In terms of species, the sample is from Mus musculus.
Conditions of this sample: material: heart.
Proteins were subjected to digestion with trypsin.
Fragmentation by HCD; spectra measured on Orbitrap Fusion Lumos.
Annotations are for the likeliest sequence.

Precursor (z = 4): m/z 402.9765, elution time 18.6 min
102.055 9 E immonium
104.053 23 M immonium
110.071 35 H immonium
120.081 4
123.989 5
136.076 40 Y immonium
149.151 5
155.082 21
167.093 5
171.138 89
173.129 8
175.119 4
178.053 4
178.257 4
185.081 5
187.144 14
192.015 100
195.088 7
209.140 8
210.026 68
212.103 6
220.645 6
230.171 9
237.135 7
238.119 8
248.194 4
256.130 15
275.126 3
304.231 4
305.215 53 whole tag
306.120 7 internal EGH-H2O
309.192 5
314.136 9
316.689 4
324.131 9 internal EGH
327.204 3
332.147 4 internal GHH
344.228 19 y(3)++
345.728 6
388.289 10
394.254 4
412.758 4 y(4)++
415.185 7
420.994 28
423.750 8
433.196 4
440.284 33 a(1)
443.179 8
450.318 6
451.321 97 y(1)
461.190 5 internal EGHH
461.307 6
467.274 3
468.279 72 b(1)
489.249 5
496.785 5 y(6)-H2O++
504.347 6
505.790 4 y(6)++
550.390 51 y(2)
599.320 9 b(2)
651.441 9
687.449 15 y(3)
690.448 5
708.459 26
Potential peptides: {"(+304.21)-YMEGHHVK(+304.21)": 0.99}
PTMs: a TMTpro tag on the N-terminus and a TMTpro tag on K8 | Chemical formula: C60[13C]14H115N15[15N]4O18S | Calculated monoisotopic mass: 1607.8739 Da | Backbone bonds with an ion: 6 of 7 | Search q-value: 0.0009 | From protein: Mitochondrial import inner membrane translocase subunit TIM50 (Timm50, Q9D880) | Neutral mass: 1607.877 Da